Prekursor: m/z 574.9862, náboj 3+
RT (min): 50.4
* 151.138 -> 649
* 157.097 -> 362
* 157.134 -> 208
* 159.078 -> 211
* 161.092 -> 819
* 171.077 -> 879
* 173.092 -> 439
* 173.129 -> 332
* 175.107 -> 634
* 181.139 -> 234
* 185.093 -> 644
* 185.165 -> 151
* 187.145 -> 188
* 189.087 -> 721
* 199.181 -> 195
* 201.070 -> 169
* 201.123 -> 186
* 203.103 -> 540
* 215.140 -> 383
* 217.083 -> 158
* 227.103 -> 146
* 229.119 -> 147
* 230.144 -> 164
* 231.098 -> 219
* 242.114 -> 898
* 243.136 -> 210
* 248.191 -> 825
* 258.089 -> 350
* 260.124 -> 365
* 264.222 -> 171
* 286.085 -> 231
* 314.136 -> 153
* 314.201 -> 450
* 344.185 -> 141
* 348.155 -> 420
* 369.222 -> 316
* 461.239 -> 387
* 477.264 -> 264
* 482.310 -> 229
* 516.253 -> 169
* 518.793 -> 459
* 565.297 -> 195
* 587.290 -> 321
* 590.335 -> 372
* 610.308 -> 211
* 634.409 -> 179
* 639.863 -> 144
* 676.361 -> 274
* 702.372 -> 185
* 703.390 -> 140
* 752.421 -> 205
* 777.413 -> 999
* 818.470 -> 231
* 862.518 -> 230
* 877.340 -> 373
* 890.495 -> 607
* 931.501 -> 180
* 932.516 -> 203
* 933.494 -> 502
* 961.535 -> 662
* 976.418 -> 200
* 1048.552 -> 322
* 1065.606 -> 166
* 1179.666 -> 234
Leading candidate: TTELVNK[Label:2H(4)]DLDIYYK[Label:2H(4)]
Probability: 0.99
Also possible: none found
PTMs: a SILAC label on K7 and a SILAC label on K14
Explained intensity: 24%
Bonds covered: 9 of 13
Protein: DNA repair protein RAD50 (RAD50, Q92878)
Protein positions: 1113-1126
Taxon: Homo sapiens
Stretches of unproven order: E3-L4, L9-I11
Ion assignments:
- 151.138: y1 +K[Label:2H(4)]
- 314.201: y2 +Y
- 477.264: y3 +Y
- 818.470: y6 +LDI
- 933.494: y7 +D
- 1065.606: y8 +K[Label:2H(4)]
- 1179.666: y9 +N
- 590.335: y9++
- 639.863: y10++ +V
- 203.103: b2 +TT
- 344.185: y5-H2O++
- 752.421: y12-NH3++
- 185.093: b2-H2O
- 314.136: b3-H2O
- 175.107: a2

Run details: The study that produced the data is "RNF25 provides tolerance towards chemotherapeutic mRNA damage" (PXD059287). The analysed material came from Homo sapiens. Conditions of this sample: strain: HAP1; material: cells; dose: 5 µM; time: 4 hours; extract: diGly (ubiquitin remnant) peptide enrichment. Digestion: trypsin. Spectra were acquired by HCD fragmentation; the instrument was Q Exactive Plus.